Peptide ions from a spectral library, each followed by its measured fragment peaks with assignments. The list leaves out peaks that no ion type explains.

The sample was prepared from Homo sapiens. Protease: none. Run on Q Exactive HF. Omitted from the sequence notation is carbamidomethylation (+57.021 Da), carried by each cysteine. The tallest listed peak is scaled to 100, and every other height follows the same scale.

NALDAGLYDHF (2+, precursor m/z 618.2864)
86.097|100 <Imm-L/I>
110.072|11 <Imm-H>
120.081|50 <Imm-F>
136.076|58 <Imm-Y>
158.093|56 <a2>
166.087|23 <y1>
186.088|44 <b2>
299.172|33 <b3>
303.146|32 <y2>
392.181|10 <internal LYD>
418.172|11 <y3>
581.234|9 <y4>
751.340|31 <y6>
822.378|41 <y7>
937.403|81 <y8>
1050.489|50 <y9>
Reliability: 99%

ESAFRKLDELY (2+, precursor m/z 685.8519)
120.081|13 <Imm-F>
136.076|11 <Imm-Y>
182.082|10 <y1>
189.087|3 <a2>
199.072|3 <b2-H2O>
217.082|4 <b2>
295.166|6 <y2>
814.455|3 <b7-H2O>
832.469|6 <b7>
929.483|12 <b8-H2O>
947.494|17 <b8>
1058.520|9 <b9-H2O>
1076.536|20 <b9>
1161.626|34 <a10>
1171.613|12 <b10-H2O>
1189.621|13 <b10>
1241.656|5 <y10>
1370.695|100 <parent>
Reliability: 99%

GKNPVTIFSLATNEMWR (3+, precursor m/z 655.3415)
175.119|12 <y1>
361.198|13 <y2>
492.239|17 <y3>
597.336|10 <b6>
621.281|22 <y4>
710.421|17 <b7>
735.325|38 <y5>
836.373|100 <y6>
889.398|28 <y7-H2O>
907.409|95 <y7>
926.512|19 <b9-H2O>
944.520|23 <b9>
1002.481|10 <y8-H2O>
1020.498|26 <y8>
1089.515|12 <y9-H2O>
1090.508|12 <y9-NH3>
1107.522|35 <y9>
1236.581|11 <y10-H2O>
Reliability: 99%